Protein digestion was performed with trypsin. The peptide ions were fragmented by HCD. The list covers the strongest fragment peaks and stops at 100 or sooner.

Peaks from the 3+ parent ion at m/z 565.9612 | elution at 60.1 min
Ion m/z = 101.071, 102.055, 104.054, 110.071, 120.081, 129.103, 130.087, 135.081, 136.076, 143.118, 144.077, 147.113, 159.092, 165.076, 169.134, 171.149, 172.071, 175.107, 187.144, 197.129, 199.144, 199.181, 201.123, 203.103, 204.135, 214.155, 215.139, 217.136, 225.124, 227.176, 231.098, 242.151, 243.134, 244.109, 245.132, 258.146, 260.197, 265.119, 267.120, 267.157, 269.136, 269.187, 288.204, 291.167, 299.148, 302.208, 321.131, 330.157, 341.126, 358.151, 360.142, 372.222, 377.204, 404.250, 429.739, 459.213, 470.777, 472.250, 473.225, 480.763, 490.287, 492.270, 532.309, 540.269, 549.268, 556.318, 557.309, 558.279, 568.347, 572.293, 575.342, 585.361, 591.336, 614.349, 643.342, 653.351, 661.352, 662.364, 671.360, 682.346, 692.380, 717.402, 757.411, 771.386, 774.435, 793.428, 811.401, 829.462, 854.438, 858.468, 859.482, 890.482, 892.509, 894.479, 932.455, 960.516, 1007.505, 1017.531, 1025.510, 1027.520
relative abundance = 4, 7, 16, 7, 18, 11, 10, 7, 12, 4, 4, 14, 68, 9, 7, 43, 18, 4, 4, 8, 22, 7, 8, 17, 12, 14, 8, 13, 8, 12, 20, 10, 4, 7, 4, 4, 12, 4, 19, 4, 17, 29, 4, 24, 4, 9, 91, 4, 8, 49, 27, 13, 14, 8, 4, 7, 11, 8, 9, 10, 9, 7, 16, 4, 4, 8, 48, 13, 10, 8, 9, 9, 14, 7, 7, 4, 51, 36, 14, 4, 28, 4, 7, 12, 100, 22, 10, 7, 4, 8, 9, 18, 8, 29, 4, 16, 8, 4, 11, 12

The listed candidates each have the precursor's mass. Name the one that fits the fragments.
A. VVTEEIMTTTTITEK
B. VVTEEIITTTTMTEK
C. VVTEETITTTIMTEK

Option A, VVTEEIMTTTTITEK.

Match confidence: 99%
Marked peaks:
m/z 171.149: a2+
m/z 894.479: y8+
m/z 692.380: y6+
m/z 793.428: y7+
m/z 199.144: b2+
m/z 104.054: M immonium
m/z 591.336: y5+
m/z 147.113: y1+
m/z 377.204: y3+
m/z 671.360: b6+
m/z 558.279: b5+
m/z 1025.510: y9+
m/z 129.103: y1-H2O+
m/z 130.087: y1-NH3+
m/z 490.287: y4+
m/z 1007.505: y9-H2O+
m/z 102.055: E immonium
m/z 540.269: b5-H2O+
m/z 258.146: y2-H2O+
m/z 653.351: b6-H2O+
Likely interfering peptide: NGWLEQISGK (2+), giving b2+ 172.071, y2+ 204.135, y3+ 291.167, b3+ 358.151, y4+ 404.250, y5+ 532.309, y6+ 661.352, y7+ 774.435, y8+ 960.516, y9+ 1017.531